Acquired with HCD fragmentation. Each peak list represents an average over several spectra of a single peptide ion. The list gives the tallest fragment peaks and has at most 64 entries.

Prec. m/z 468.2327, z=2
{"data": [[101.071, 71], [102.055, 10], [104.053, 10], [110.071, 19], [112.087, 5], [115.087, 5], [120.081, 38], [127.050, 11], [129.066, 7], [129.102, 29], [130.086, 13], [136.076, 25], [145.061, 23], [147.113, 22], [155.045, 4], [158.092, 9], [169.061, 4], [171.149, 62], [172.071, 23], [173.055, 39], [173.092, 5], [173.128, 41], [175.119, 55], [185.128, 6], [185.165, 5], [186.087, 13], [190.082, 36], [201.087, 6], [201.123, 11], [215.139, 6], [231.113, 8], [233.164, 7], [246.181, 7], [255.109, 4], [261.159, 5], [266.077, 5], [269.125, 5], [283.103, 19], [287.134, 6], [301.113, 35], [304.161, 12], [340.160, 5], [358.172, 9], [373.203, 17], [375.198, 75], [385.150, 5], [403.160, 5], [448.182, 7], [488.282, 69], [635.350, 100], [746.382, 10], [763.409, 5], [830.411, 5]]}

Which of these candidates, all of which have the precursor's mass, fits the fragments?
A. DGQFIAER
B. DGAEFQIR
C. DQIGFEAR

Answer: A

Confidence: 99%
Assignments: 635.350 (y5), 375.198 (y3), 101.071 (imm(Q)), 488.282 (y4), 175.119 (y1), 173.055 (b2), 120.081 (imm(F)), 301.113 (b3), 145.061 (a2), 283.103 (b3-H2O), 373.203 (y6-H2O 2+), 186.087 (internal GQ), 304.161 (y2), 746.382 (y6-NH3), 102.055 (imm(E)), 158.092 (y1-NH3), 358.172 (y3-NH3), 448.182 (b4), 233.164 (internal FI-CO), 201.087 (internal AE), 185.128 (internal IA), 287.134 (y2-NH3), 261.159 (internal FI), 763.409 (y6), 173.092 (internal AE-CO), 112.087 (imm(R-NH3)), 155.045 (b2-H2O)